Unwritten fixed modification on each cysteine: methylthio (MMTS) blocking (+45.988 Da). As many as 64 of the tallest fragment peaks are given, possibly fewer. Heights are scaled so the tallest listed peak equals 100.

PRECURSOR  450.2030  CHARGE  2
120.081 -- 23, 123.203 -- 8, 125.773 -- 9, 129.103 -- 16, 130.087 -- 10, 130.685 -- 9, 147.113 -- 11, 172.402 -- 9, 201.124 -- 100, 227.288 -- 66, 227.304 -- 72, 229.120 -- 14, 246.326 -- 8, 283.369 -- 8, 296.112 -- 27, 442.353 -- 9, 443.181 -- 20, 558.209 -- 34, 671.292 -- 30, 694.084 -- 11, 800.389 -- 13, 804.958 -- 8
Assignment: DLIDFCK, confident
PTMs: only the fixed ones
Elemental formula: C39H62N8O12S2
Matched intensity: 55%
Backbone bonds with an ion: 5 of 6
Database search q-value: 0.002
Stretches of unproven order: D1-L2
Marked peaks: a2 201.124; y4 558.209; y5 671.292; y2 296.112; imm F 120.081; y3 443.181; y1-H2O 129.103; b2 229.120; y1 147.113; y1-NH3 130.087

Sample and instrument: This one is from Arabidopsis thaliana. Sample conditions: strain: Col-0; material: seedlings, 7-day-old; extract: streptavidin pull-down of biotinylated proteins, on-bead trypsin digest. Digestion enzyme: trypsin. Setup: Orbitrap Exploris 480, HCD.